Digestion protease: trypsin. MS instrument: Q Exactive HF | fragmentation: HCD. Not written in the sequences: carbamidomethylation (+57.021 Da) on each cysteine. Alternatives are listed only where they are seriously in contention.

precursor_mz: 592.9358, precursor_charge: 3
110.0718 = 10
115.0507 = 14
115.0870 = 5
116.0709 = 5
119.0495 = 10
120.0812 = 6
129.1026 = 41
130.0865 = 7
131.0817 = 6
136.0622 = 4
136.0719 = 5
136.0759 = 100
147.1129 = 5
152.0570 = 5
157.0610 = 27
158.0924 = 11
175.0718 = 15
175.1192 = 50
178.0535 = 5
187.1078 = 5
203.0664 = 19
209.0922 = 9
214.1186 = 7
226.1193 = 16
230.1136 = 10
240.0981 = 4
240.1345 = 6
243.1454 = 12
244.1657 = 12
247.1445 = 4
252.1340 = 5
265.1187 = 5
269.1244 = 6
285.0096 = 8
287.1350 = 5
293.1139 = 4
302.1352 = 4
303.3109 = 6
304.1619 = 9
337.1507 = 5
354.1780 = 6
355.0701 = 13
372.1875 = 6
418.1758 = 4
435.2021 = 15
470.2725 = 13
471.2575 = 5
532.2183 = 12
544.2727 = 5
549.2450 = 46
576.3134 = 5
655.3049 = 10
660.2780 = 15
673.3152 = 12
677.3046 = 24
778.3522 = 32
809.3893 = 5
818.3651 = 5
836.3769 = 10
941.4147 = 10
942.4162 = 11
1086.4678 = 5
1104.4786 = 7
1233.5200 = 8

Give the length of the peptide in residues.
Number of residues: 14.

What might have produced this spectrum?
SDVNKEYYTQNMER, probability 0.99

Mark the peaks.
136.0759 Y immonium, 158.0924 y1-17, 175.0718 a2, 175.1192 y1, 203.0664 b2, 214.1186 VN internal, 230.1136 TQ internal, 243.1454 NK internal, 265.1187 YT internal, 287.1350 y2-17, 293.1139 EY internal, 302.1352 b3, 304.1619 y2, 354.1780 NKE-18 internal, 372.1875 NKE internal, 418.1758 y3-17, 435.2021 y3, 471.2575 VNKE internal, 532.2183 y4-17, 544.2727 b5, 549.2450 y4, 655.3049 b6-18, 660.2780 y5-17, 673.3152 b6, 677.3046 y5, 778.3522 y6, 818.3651 b7-18, 836.3769 b7, 941.4147 y7, 942.4162 y7 isotope, 1086.4678 y8-18, 1104.4786 y8, 1233.5200 y9

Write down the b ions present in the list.
b2, b3, b5, b6 and b7.